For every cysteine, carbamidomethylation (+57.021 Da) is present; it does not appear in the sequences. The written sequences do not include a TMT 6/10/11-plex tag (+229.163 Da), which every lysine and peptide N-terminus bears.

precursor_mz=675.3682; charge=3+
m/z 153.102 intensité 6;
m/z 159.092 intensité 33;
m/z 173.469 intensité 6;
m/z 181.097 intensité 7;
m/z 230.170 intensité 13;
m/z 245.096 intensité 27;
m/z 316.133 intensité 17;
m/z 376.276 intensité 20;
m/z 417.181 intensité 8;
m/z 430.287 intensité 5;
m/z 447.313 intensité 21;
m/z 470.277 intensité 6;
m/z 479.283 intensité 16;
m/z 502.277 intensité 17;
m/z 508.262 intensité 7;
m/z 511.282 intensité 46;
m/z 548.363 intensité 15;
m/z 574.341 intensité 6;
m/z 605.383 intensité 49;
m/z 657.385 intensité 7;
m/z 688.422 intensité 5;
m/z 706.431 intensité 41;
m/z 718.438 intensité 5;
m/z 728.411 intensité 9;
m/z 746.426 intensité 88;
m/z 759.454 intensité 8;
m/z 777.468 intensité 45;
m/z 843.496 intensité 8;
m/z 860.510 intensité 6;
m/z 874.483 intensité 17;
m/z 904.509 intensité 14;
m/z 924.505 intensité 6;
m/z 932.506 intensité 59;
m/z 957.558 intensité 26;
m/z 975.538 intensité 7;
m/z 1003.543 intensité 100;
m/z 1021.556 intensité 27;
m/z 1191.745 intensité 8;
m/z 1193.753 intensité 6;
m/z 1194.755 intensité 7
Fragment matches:
  376.276 y1+ +K
  447.313 y2+ +A
  548.363 y3+ +T
  605.383 y4+ +G
  706.431 y5+ +T
  777.468 y6+ +A
  924.505 y7+ +M[Oxidation]
  1021.556 y8+ +P
  511.282 y8++
  430.287 b2+ +TV
  574.341 b4+ +GS
  746.426 b6+ +TA
  932.506 b7+ +W
  1003.543 b8+ +A
  688.422 y5-H2O+
  759.454 y6-H2O+
  860.510 y7-CH4SO+
  957.558 y8-CH4SO+
  479.283 y8-CH4SO++
  502.277 y8-H2O++
  728.411 b6-H2O+
  904.509 a7+
  245.096 internal-PM[Oxidation]
  316.133 internal-APM[Oxidation]
  417.181 internal-PM[Oxidation]AT
  159.092 imm(W)
  230.170 whole tag
Leading candidate: TVGSTAWAPM[Oxidation]ATGTAK
Estimated confidence: fairly high, 95%
Competing matches: none
Monoisotopic mass: 2023.0814 Da
Error: +0.7 ppm
Bonds covered: 12 of 15
Neutral mass: 2023.083 Da
Residues the ladder does not order: T1-V2, G3-S4, T5-A6

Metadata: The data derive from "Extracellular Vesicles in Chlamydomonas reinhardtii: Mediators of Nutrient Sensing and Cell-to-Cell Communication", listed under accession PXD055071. The analysed material came from Chlamydomonas reinhardtii. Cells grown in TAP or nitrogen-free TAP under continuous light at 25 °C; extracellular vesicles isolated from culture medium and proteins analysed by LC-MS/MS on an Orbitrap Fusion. The sample: material: extracellular vesicles from culture medium. Protease used: trypsin. Spectra were acquired by HCD fragmentation; the instrument was Orbitrap Fusion.